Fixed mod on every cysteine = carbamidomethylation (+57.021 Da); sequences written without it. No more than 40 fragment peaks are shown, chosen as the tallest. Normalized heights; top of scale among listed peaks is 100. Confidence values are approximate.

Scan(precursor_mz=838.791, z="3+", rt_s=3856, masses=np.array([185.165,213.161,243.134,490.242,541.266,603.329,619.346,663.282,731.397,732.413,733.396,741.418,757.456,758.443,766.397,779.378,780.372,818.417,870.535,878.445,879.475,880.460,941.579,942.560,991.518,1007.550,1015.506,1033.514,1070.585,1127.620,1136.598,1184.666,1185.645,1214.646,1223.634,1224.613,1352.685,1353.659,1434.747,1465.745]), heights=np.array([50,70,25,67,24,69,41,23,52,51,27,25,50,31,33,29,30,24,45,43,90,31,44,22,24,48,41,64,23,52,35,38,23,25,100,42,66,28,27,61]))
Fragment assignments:
ion	m/z
y7	757.456
y8	870.535
y9	941.579
y11	1184.666
y14(2+)	741.418
b4	490.242
b5	603.329
b6	731.397
b7	818.417
b9	1033.514
y14-H2O(2+)	732.413
b9-H2O	1015.506
PSLNE internal	541.266
Candidates:
* [-17.0265]-QHLQIQSSQPSLNEAIQNLAAIK [fairly confident, 90%]
Calculated mass: 2513.3238 Da
Source protein: Glycine N-acyltransferase (GLYAT, Q6IB77)
Protein positions: 100-122
Residues whose order the peaks leave open: Q1-Q4, S8-Q9, P10-L12, N13-E14, Q17-K23
Another precursor seems to contribute: VLLESEQFLTELTR, 2+, precursor 839.47. Ions: b2 213.161, y5 619.346, y8 1007.550, y9 1136.598, y10 1223.634

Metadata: The sample was prepared from Homo sapiens. The sample: material: kidney biopsy, formalin-fixed paraffin-embedded; clinical group: focal segmental glomerulosclerosis (children). Digestion enzyme: trypsin. The mass spectrometer used was Q Exactive HF, with HCD as the fragmentation method.